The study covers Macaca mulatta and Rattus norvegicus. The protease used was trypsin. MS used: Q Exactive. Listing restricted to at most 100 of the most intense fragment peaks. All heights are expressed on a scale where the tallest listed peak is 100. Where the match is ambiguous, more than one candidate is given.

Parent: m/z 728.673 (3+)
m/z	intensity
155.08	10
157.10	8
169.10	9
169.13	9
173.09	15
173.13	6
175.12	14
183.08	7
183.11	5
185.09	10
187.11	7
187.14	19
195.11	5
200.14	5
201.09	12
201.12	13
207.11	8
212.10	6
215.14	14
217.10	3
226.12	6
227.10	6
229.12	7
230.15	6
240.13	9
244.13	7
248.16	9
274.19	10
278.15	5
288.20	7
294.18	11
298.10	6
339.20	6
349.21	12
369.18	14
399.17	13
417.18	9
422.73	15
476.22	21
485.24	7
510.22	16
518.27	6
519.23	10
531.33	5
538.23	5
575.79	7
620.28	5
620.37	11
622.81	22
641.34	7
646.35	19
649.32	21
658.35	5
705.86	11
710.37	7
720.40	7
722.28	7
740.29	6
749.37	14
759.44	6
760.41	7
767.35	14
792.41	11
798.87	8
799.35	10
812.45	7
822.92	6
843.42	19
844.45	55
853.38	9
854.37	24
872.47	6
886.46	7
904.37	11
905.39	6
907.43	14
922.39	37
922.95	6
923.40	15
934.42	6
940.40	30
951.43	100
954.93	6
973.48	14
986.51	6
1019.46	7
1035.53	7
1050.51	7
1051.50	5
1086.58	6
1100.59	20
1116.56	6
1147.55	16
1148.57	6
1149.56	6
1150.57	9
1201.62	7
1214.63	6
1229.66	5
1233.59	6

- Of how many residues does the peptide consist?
  The peptide is 20 residues long.

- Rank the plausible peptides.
  EAEAHSDLSPPVPSFNCEVR, probability 0.99

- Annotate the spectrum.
  173.09  a2
175.12  y1
183.08  b2-H2O
201.09  b2
274.19  y2
294.18  internal PPV
476.22  y8²⁺
510.22  b10-H2O²⁺
519.23  b10²⁺
538.23  b5
620.28  y5
622.81  y11²⁺
722.28  b7-H2O
740.29  b7
767.35  y6
853.38  b8
854.37  y7
922.39  b9-H2O
940.40  b9
951.43  y8
1019.46  b10-H2O
1050.51  y9
1147.55  y10
1233.59  b12

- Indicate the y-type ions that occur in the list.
  y1, y2, y5, y6, y7, y8, y9, y10 and y11.

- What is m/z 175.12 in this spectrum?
  Identity of m/z 175.12: y1 - the last residue (R), charge 1+.

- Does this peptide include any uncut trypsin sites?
  Count: 0.

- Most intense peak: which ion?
  The peak at m/z 951.43 belongs to y8, i.e. the last 8 residues (PSFNCEVR), charge 1+.